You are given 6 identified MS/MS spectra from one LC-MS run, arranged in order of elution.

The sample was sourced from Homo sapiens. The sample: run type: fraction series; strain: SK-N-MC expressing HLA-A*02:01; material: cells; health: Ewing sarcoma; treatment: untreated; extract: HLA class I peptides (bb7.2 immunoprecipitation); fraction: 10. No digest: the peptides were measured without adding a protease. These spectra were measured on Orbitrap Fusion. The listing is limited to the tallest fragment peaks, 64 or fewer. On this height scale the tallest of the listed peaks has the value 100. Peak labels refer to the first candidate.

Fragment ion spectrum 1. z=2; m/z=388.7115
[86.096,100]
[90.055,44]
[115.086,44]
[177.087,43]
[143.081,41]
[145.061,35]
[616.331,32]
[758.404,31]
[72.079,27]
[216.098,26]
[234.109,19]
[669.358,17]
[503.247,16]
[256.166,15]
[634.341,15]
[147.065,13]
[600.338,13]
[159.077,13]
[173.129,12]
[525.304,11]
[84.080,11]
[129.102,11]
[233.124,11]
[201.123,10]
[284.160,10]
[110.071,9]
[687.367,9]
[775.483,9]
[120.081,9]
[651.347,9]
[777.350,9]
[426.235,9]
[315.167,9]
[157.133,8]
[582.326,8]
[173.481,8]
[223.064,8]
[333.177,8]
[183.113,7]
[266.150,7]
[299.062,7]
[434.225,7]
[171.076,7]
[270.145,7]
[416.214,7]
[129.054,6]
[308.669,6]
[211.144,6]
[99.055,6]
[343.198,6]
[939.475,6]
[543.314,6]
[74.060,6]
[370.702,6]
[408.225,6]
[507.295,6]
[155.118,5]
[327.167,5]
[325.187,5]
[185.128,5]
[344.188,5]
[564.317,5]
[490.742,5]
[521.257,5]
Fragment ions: [(72.079, "Imm-V"), (74.060, "Imm-T"), (86.096, "Imm-L/I"), (90.055, "y1"), (115.086, "a2"), (143.081, "b2"), (145.061, "internal GS"), (157.133, "internal AL-CO"), (159.077, "y2-H2O"), (173.129, "internal LS-CO"), (177.087, "y2"), (183.113, "internal LS-H2O"), (185.128, "internal AL"), (201.123, "internal LS"), (216.098, "y3-H2O"), (234.109, "y3"), (256.166, "b3"), (315.167, "y4-H2O"), (325.187, "b4-H2O"), (333.177, "y4"), (343.198, "b4"), (416.214, "y5-H2O"), (426.235, "b5-H2O"), (434.225, "y5"), (503.247, "y6-H2O"), (521.257, "y6"), (525.304, "b6-H2O"), (543.314, "b6"), (582.326, "b7-H2O"), (600.338, "b7"), (616.331, "y7-H2O"), (634.341, "y7"), (669.358, "b8-H2O"), (687.367, "b8")]
Proposed peptide: AALSTVGSA
Assignment confidence: 0.99
Explained intensity: 72% | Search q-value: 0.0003

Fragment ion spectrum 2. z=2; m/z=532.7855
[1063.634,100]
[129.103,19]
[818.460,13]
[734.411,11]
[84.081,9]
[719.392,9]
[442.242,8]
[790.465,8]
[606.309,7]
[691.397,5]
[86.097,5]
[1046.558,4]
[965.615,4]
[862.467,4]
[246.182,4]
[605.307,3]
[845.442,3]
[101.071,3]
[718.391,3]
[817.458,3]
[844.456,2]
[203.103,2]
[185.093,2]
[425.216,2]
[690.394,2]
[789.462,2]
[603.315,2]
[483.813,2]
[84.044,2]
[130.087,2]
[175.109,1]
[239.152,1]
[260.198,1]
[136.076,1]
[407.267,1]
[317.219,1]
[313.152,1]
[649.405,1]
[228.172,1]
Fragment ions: [(84.044, "Imm-E-H2O"), (84.081, "Imm-K-NH3"), (86.097, "Imm-L/I"), (101.071, "Imm-Q"), (175.109, "a2"), (185.093, "b2-H2O"), (203.103, "b2"), (260.198, "y2"), (313.152, "b3-H2O"), (407.267, "y3"), (734.411, "y6"), (844.456, "y7-H2O"), (845.442, "y7-NH3"), (862.467, "y7")]
Proposed peptide: TTQPTEFKI
Assignment confidence: 0.90
Explained intensity: 19% | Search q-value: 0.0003
Likely also present: RVADYIVKV/2 at m/z 531.82, with y2 246.182, b4 442.242, b5 605.307, b6 718.391, b7 817.458

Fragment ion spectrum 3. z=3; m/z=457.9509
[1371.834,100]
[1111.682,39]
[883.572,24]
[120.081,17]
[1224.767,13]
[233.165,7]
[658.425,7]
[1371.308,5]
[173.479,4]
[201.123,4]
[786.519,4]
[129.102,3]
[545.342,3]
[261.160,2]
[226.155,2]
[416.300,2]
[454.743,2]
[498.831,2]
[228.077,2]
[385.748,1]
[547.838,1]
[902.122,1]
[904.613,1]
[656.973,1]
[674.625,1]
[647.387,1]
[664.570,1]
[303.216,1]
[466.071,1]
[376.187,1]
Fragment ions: [(120.081, "Imm-F"), (226.155, "internal PK"), (233.165, "a2"), (261.160, "b2"), (376.187, "b3"), (416.300, "y3"), (498.831, "y8 2+"), (545.342, "y4"), (547.838, "y9-NH3 2+"), (658.425, "y5"), (786.519, "y6"), (883.572, "y7"), (1111.682, "y9"), (1224.767, "y10"), (1371.834, "p")]
Proposed peptide: FLDLPKLEKRL
Assignment confidence: 0.99
Explained intensity: 88% | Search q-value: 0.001

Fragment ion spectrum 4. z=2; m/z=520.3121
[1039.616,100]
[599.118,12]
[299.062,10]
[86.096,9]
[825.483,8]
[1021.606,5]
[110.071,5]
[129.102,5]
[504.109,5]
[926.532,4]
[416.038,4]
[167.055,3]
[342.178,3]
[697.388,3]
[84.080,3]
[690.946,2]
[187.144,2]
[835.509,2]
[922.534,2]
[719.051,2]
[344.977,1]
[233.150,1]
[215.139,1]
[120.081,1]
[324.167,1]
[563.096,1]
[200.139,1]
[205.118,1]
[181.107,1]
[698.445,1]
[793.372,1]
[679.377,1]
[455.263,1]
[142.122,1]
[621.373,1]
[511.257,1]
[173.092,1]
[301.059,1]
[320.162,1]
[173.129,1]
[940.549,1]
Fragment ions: [(84.080, "Imm-K-NH3"), (86.096, "Imm-L/I"), (110.071, "Imm-H"), (187.144, "a2"), (205.118, "y2"), (215.139, "b2"), (324.167, "y3-H2O"), (342.178, "y3"), (455.263, "y4"), (679.377, "y6-H2O"), (697.388, "y6"), (698.445, "b6"), (825.483, "y7"), (835.509, "b7"), (922.534, "b8"), (926.532, "y8"), (1039.616, "p")]
Proposed peptide: LTKELLHSV
Assignment confidence: 0.99
Explained intensity: 70% | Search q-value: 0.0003

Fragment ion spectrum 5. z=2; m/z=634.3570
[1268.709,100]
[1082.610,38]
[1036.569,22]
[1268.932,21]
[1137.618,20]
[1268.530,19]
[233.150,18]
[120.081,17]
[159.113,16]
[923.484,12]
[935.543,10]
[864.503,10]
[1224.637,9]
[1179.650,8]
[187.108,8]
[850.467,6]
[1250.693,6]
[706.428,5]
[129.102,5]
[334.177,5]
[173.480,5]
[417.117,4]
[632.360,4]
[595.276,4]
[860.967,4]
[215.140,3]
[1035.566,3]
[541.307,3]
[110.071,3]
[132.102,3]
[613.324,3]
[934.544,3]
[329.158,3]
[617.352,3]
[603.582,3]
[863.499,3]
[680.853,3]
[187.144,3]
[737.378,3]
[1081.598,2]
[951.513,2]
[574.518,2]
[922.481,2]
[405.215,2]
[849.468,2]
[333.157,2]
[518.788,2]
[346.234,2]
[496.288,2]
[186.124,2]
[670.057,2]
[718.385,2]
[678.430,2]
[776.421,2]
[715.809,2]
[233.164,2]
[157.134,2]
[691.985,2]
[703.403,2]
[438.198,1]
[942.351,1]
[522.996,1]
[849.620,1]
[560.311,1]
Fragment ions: [(120.081, "Imm-F"), (132.102, "y1"), (159.113, "a2"), (187.108, "b2"), (215.140, "y2-H2O"), (233.150, "y2"), (334.177, "b3"), (346.234, "y3"), (405.215, "b4"), (541.307, "y10 2+"), (718.385, "b7"), (863.499, "y8"), (922.481, "b9"), (934.544, "y9"), (1035.566, "b10"), (1081.598, "y10")]
Proposed peptide: SVFAGKQGFITL
Assignment confidence: 0.99
Explained intensity: 20% | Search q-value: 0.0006

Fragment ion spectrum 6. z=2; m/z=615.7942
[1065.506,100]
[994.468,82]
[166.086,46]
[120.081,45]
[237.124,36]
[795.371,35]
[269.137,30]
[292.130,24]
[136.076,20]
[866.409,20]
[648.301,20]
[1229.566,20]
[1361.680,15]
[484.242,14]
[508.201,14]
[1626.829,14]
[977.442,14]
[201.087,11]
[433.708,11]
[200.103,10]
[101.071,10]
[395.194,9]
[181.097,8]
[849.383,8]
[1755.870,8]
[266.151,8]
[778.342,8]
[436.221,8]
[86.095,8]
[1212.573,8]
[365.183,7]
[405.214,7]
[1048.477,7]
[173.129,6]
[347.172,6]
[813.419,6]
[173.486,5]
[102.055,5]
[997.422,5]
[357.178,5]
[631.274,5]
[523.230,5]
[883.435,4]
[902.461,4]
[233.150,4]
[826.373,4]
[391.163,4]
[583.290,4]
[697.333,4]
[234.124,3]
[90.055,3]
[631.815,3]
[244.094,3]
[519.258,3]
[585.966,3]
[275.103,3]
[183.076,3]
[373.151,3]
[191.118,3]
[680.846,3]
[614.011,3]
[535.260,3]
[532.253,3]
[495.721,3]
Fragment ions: [(86.095, "Imm-L/I"), (101.071, "Imm-Q"), (102.055, "Imm-E"), (120.081, "Imm-F"), (136.076, "Imm-Y"), (166.086, "y1"), (200.103, "internal AQ"), (237.124, "y2"), (244.094, "internal EN"), (275.103, "b2-NH3"), (292.130, "b2"), (347.172, "y3-H2O"), (357.178, "internal IEN"), (365.183, "y3"), (373.151, "internal ENF-H2O"), (391.163, "internal ENF"), (405.214, "b3"), (436.221, "y4"), (583.290, "y5"), (631.274, "b5-NH3"), (648.301, "b5"), (697.333, "y6"), (778.342, "b6-NH3"), (795.371, "b6"), (826.373, "y7"), (849.383, "b7-NH3"), (866.409, "b7"), (977.442, "b8-NH3"), (994.468, "b8"), (1048.477, "b9-NH3"), (1065.506, "b9")]
Proposed peptide: YQIENFAQAF
Assignment confidence: 0.99
Explained intensity: 70% | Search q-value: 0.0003